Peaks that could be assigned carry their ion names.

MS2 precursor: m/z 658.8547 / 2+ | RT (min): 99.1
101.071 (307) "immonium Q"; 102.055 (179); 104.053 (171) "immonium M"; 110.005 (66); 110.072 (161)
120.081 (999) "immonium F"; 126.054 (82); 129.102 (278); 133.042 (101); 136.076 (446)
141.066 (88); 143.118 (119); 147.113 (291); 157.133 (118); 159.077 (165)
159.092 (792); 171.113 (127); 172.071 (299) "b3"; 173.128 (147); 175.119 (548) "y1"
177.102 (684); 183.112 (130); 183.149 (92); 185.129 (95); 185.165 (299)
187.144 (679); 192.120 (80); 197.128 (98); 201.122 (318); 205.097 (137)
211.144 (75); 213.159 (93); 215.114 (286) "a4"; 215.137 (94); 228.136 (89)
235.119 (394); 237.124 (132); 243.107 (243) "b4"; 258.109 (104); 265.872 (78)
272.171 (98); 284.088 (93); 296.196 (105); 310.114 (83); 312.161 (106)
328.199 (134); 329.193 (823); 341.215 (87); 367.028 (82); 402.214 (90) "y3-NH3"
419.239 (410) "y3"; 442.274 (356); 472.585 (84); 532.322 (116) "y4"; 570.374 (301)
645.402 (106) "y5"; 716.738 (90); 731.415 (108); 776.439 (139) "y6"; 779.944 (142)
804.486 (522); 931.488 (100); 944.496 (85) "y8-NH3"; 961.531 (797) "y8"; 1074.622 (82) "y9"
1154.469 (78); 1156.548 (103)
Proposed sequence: GGGAIGQMLLPFR
Confidence in the match: confident
Also possible: none
Chemical formula: C59H97N17O15S
Monoisotopic mass: 1315.7071 Da
Backbone bonds with an ion: 8 of 12
Protein: Short chain dehydrogenase/reductase family 39U member 1 (SDR39U1, A0ABI7Y8B1)
Residues: 164-176
Order not shown by the fragments: G6-Q7, P11-F12

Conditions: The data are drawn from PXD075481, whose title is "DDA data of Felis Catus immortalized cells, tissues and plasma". Organism: Felis catus. Sample details: material: brain tissue; health: healthy. Protein digestion was performed with trypsin. The peptide ions were fragmented by HCD; the mass spectrometer was Q Exactive HF.